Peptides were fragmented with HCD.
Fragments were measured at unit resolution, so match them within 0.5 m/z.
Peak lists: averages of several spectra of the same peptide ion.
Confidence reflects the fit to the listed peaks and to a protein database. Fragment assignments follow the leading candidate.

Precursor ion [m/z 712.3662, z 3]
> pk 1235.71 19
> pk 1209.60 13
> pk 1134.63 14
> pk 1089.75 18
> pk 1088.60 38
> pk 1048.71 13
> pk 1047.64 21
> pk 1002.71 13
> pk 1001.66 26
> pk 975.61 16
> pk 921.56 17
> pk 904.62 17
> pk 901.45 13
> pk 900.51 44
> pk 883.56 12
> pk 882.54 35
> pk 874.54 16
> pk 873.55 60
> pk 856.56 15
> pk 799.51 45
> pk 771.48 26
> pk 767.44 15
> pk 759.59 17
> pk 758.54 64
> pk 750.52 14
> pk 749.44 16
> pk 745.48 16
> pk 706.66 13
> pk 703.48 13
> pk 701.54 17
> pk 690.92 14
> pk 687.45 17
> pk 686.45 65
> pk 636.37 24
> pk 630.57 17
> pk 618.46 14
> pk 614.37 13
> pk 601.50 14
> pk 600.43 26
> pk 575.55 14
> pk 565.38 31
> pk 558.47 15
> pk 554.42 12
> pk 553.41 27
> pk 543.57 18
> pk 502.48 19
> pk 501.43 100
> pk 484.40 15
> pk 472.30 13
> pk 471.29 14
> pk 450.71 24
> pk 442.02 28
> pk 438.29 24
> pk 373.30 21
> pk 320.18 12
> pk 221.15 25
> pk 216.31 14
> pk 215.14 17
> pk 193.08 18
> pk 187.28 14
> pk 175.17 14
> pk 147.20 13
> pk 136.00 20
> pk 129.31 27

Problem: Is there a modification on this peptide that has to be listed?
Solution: No.

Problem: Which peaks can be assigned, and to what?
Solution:
147.20 y1
501.43 y4
600.43 y5
701.54 y6
758.54 y7
873.55 y8
1001.66 y9
1088.60 y10
1235.71 y11
618.46 y11^2+
471.29 b4
558.47 b5
686.45 b6
799.51 b7
900.51 b8
1047.64 b9
1134.63 b10
856.56 y8-17
882.54 b8-18
771.48 a7
484.40 y4-17 or y13^3+
706.66 parent-18^3+
502.48 y4 iso1
687.45 b6 iso1
759.59 y7 iso1
874.54 y8 iso1
901.45 b8 iso1
1002.71 y9 iso1
1048.71 b9 iso1
1089.75 y10 iso1

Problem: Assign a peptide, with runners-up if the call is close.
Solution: DRQASQITFSQDGTVPTRK (prob. 99%)

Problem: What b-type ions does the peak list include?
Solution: b4, b5, b6, b7, b8, b9 and b10.